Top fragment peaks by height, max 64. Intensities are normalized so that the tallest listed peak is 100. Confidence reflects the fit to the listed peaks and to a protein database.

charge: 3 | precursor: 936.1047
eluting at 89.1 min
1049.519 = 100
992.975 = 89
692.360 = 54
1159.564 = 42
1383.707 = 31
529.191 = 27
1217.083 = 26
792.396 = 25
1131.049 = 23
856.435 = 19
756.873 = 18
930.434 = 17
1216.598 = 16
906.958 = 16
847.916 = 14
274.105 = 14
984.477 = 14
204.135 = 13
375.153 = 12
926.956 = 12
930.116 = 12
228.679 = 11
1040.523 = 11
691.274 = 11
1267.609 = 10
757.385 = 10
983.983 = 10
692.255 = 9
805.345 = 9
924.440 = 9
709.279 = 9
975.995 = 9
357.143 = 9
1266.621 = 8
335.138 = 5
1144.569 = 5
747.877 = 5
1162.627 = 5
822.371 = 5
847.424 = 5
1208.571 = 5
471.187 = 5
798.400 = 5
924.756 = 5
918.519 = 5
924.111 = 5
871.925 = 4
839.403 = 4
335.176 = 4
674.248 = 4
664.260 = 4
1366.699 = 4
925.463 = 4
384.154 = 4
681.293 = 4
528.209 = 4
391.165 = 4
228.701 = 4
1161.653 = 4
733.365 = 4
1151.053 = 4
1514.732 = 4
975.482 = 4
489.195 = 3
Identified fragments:
ion	m/z
y2	204.135
b3	274.105
internal-NGY	335.138
y3	335.176
b4-H2O	357.143
b4	375.153
b5-H2O	471.187
b5	489.195
b6-H2O	528.209
b6-NH3	529.191
b7-H2O	691.274
b7-NH3	692.255
y14++	692.360
b7	709.279
y7	733.365
y15-H2O++	747.877
y15++	756.873
y16++	792.396
b8-NH3	805.345
b8	822.371
y17-H2O++	847.424
y17-NH3++	847.916
y17++	856.435
y18++	906.958
y19-NH3++	926.956
prec-H2O+++	930.116
prec-NH3+++	930.434
y20-H2O++	983.983
y20-NH3++	984.477
y20++	992.975
y21-H2O++	1040.523
y21++	1049.519
y22++	1131.049
y11	1144.569
y23-NH3++	1151.053
y23++	1159.564
y24++	1216.598
y14-NH3	1366.699
y14	1383.707
Peptide candidates:
#1 SGETNGYLDGTQAEPAAGPRTPETAMGK - 0.99
Modifications: none; Formula: C116H184N34O45S; Monoisotopic mass: 2805.2876 Da; Mass error: +1.7 ppm; Share of listed intensity explained: 81%; Backbone bonds with an ion: 15 of 27; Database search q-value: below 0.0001; From protein: Neutral amino acid transporter A (Slc1a4, O35874); Organism: Mus musculus; Measured neutral mass: 2805.292 Da; Order not shown by the fragments: S1-E3, D9-G10, P15-A17, G18-T21, P22-A25, G27-K28

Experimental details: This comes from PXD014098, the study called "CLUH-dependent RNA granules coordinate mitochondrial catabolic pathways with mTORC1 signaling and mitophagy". In terms of species, the sample is from Mus musculus. Conditions of this sample: material: primary hepatocytes; genotype: liver-specific Cluh knockout. The sample was digested using trypsin. The instrument was Q Exactive, and the fragmentation method was HCD.